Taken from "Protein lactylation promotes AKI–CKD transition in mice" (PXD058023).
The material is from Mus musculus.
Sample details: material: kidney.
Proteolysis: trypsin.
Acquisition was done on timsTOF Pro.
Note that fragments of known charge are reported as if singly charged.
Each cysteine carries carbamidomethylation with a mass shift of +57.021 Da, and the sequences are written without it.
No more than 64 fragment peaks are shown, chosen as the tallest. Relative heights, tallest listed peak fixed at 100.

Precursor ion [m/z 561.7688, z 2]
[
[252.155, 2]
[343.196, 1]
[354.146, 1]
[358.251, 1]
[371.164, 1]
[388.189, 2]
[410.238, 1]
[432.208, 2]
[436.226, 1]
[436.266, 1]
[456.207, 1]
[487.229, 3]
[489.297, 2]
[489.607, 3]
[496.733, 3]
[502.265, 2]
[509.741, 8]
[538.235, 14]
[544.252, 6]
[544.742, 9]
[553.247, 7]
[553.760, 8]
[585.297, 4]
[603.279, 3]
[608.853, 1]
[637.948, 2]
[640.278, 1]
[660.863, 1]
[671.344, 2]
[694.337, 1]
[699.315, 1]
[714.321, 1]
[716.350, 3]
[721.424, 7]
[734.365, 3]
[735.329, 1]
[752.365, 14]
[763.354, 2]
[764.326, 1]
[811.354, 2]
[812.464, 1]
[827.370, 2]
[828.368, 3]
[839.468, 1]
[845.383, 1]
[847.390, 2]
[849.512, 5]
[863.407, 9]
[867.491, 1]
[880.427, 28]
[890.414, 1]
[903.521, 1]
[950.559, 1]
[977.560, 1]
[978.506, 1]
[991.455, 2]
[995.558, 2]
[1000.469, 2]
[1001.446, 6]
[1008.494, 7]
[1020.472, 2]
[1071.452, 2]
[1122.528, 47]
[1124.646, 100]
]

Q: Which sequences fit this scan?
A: NQQK(+86.04)MEMK (90%)

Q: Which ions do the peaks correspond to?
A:
354.146	b3-NH3+
371.164	b3+
432.208	y6-NH3++
538.235	y4+
553.247	parent-NH3++
585.297	b4+
603.279	int(QK(+86.04)ME)
699.315	b5-NH3+
716.350	b5+
734.365	y5-H2O+
752.365	y5+
827.370	b6-H2O+
845.383	b6+
863.407	y6-NH3+
880.427	y6+
991.455	y7-NH3+
1008.494	y7+
1122.528	parent+

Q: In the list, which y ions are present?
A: y4, y5, y6 and y7.

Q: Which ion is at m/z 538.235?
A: For m/z 538.235, the assignment is y4+: the last 4 residues (MEMK), charge 1+.